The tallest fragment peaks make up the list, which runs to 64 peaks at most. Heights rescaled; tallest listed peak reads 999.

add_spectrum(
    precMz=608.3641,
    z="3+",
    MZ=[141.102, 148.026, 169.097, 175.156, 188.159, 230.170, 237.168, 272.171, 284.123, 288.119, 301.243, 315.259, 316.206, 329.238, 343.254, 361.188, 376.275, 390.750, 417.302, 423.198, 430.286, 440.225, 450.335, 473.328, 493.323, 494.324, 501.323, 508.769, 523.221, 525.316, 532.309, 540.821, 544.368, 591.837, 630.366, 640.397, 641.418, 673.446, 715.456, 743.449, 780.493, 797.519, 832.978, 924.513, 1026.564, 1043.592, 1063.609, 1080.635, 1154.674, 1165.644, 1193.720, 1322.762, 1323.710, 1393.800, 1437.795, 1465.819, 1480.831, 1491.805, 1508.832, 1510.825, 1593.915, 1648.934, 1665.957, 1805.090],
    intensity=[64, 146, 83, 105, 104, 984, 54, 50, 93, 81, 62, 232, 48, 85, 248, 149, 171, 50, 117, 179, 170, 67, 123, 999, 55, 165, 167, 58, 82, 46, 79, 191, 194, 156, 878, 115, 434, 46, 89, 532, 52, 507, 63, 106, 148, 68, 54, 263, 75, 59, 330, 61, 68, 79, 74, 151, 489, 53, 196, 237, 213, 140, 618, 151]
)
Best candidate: (tmt)-LSAELPADRPAPK(tmt), very high, 99%
Formula: C76[13C]8H141N19[15N]2O23; Precursor error: -0.7 ppm; Bond coverage: 10 of 12; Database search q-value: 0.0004; Protein: Nesprin-2 (Syne2, Q6ZWQ0); Stretches of unproven order: P6-D8
Ions assigned:
141.102 internal-PA-CO
169.097 internal-PA
230.170 intact tag
237.168 y2^2+
284.123 internal-PAD
288.119 internal-SAE
315.259 a1
343.254 b1
376.275 y1
390.750 y5-NH3^2+
430.286 b2
440.225 internal-PADR
473.328 y2
501.323 b3
532.309 y8-NH3^2+
540.821 y8^2+
544.368 y3
591.837 b9^2+
630.366 b4
641.418 y4
715.456 a5
743.449 b5
780.493 y5-NH3
797.519 y5
1026.564 b8
1063.609 y8-NH3
1080.635 y8
1165.644 b9-NH3
1193.720 y9
1322.762 y10
1393.800 y11
1480.831 y12

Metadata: The specimen is from Mus musculus. Recorded for this sample: strain: C57BL/6J; genotype: wild type. Peptides were generated by digestion with trypsin. MS instrument: Orbitrap Fusion Lumos.